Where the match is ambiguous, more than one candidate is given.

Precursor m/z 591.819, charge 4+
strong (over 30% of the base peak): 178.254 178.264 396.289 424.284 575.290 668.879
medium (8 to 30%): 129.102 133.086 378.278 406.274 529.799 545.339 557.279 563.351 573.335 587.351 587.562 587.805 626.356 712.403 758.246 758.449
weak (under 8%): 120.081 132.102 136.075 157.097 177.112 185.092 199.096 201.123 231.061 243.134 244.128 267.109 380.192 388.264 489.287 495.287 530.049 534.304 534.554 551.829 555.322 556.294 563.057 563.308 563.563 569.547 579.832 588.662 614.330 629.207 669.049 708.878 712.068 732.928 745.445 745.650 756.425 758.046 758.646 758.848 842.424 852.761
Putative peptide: DDEKLNNAKYAISMARKIGAR
ID confidence: 0.90
Modifications: none
Calculated monoisotopic mass: 2363.2380 Da
Matched intensity: 21%
Cleavages seen: 10 of 20
Protein match: Plastin-2 (LCP1, P13796)
Protein positions: 576-596
Organism: Homo sapiens
Neutral mass: 2363.247 Da
Fragment matches: 495.287 [y9 2+], 551.829 [y10 2+], 587.351 [y11 2+], 668.879 [y12 2+], 732.928 [y13 2+], 588.662 [y16 3+], 626.356 [y17 3+], 669.049 [y18 3+], 712.068 [y19 3+], 534.304 [y19 4+], 563.057 [y20 4+], 231.061 [b2], 587.562 [parent-NH3 4+], 136.075 [imm. Y], 534.554 [y19 4+ M+1], 563.308 [y20 4+ M+1], 563.563 [y20 4+ M+2], 712.403 [y19 3+ M+1]

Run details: Sampled organism(s): Homo sapiens. Conditions of this sample: material: brain tumor tissue; clinical group: medulloblastoma; extract: HLA class II immunoprecipitation (Tü39 and L243). No protease step here; the peptides were measured undigested. How were the spectra acquired? On Orbitrap Fusion Lumos, using HCD.